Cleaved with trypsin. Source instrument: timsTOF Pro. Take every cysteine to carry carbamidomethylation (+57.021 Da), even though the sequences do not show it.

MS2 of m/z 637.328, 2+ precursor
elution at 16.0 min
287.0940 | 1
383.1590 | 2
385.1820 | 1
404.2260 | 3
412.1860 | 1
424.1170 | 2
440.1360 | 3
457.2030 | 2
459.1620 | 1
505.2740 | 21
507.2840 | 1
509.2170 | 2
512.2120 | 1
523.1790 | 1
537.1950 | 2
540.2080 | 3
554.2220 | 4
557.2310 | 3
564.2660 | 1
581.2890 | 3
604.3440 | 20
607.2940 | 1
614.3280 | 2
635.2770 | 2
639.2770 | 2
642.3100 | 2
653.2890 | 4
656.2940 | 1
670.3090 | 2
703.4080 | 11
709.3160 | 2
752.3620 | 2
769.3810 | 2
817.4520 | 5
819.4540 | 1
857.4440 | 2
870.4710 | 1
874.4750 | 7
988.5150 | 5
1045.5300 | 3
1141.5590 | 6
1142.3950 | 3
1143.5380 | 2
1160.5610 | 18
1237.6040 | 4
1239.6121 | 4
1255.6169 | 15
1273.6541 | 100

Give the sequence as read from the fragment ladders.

Charge 2+ and m/z 637.328 put the neutral mass of the precursor at 1272.641 Da.

y-ion series, C-terminus onward, starting at 19.018 (water plus a proton):
y? 404.2260: +385.2082 = an unresolved gap
y? 505.2740: +101.0480 = T
y? 604.3440: +99.0700 = V
y? 703.4080: +99.0640 = V
y? 817.4520: +114.0440 = N
y? 874.4750: +57.0230 = G
y? 988.5150: +114.0400 = N
y? 1045.5300: +57.0150 = G
y? 1160.5610: +115.0310 = maybe D
From: last y ion; to: whole peptide (MH+); difference: 113.09 = L/I

Beginning at a proton (1.007), read the b ions from the N-terminus:
b? 457.2030: +456.1957 = an unresolved gap
b? 670.3090: +213.1060 = possibly G + R, or N + V
b? 769.3810: +99.0720 = V

These singly charged ions give only part of the sequence: L<gap 115.0310>GNGNVVT<gap 385.2082>. Read L as L or I.

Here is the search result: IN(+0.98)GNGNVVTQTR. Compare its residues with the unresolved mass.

115.0310: N(+0.98), 115.027 by calculation
385.2082: QTR, 385.207 by calculation
The peptide's calculated mass is 1272.642 Da.

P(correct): 99%
Interpreted peaks:
- b4-NH3, 383.1590
- internal-NGNV, 385.1820
- y3, 404.2260
- b5, 457.2030
- y4, 505.2740
- b6-NH3, 554.2220
- y5, 604.3440
- b7-NH3, 653.2890
- b7, 670.3090
- y6, 703.4080
- b8-NH3, 752.3620
- b8, 769.3810
- y7, 817.4520
- y8-NH3, 857.4440
- y8, 874.4750
- y9, 988.5150
- y10, 1045.5300
- y11-NH3, 1143.5380
- y11, 1160.5610
- parent, 1273.6541